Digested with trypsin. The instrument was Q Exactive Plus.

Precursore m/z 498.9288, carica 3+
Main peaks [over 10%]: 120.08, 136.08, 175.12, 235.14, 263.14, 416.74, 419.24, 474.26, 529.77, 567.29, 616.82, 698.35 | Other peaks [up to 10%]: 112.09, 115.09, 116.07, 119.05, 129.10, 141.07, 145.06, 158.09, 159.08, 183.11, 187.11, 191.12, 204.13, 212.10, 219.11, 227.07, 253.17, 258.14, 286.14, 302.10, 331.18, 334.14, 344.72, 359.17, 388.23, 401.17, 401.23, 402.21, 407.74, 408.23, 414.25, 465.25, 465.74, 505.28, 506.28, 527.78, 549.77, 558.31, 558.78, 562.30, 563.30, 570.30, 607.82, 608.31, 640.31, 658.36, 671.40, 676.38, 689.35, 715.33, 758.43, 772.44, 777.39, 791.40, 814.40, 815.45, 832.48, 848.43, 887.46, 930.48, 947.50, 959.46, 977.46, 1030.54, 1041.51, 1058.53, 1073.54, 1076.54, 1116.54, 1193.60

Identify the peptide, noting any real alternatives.
VYVE[Carbamidomethyl]DGSLRPFR
Certainty: 90%

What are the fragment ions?
  175.12 y1
  419.24 y3
  344.72 y5++
  388.23 y6++
  832.48 y7
  416.74 y7++
  947.50 y8
  474.26 y8++
  567.29 y9++
  616.82 y10++
  698.35 y11++
  263.14 b2
  1076.54 b9
  158.09 y1-NH3
  401.23 y3-H2O
  402.21 y3-NH3
  558.31 y4-NH3
  671.40 y5-NH3
  758.43 y6-NH3
  815.45 y7-NH3
  407.74 y7-H2O++
  408.23 y7-NH3++
  930.48 y8-NH3
  465.25 y8-H2O++
  465.74 y8-NH3++
  1116.54 y9-NH3
  558.78 y9-NH3++
  607.82 y10-H2O++
  608.31 y10-NH3++
  689.35 y11-H2O++
  1058.53 b9-H2O
  235.14 a2
  145.06 int(GS)
  258.14 int(GSL)
  286.14 int(VE[Carbamidomethyl])
  302.10 int(E[Carbamidomethyl]D)
  401.17 int(VE[Carbamidomethyl]D)
  414.25 int(GSLR)
  112.09 Imm-R-NH3
  120.08 Imm-F
  136.08 Imm-Y

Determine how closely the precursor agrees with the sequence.
The error is +1.3 ppm relative to the theoretical m/z of 498.9282.

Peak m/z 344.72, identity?
The annotation at m/z 344.72 is y5++, which stands for the last 5 residues (LRPFR), charge 2+.

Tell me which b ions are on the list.
b2 and b9.

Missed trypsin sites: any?
Missed sites: 0.